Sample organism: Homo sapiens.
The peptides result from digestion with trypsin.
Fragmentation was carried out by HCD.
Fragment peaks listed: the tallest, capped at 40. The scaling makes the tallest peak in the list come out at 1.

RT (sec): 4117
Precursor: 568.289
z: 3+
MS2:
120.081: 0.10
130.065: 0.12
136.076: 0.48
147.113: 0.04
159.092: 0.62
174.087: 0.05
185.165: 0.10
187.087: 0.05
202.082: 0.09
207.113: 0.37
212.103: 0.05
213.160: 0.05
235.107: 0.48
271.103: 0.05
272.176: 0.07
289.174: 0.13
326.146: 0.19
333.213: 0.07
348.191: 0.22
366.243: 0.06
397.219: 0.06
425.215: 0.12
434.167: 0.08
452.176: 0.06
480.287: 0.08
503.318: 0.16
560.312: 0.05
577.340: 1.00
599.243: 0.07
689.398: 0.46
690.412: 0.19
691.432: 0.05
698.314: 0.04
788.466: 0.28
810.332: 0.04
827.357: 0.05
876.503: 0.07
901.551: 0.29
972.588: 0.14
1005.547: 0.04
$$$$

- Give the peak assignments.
  366.243	y(3) +NVK(+6.02)
480.287	y(4) +N
577.340	y(5) +P
289.174	y(5)++
876.503	y(7) +WI
1005.547	y(8) +E
202.082	b(2) +NS
452.176	b(4) +SY
599.243	b(5) +F
698.314	b(6) +V
827.357	b(7) +E
560.312	y(5)-NH3
271.103	b(3)-H2O
434.167	b(4)-H2O
810.332	b(7)-NH3
174.087	a(2)
212.103	internal PN
326.146	internal PNN
397.219	internal WIP
425.215	internal PNNV
120.081	immonium F
136.076	immonium Y
159.092	immonium W

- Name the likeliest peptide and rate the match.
  NSSYFVEWIPNNVK(+6.02), probability 0.99

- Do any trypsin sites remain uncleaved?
  Zero.

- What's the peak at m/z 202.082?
  The ion b(2) accounts for m/z 202.082: the first 2 residues (NS), charge 1+.

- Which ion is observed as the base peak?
  m/z 577.340 is y(5): the last 5 residues (PNNVK), charge 1+.

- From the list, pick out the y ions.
  y3, y4, y5, y7 and y8.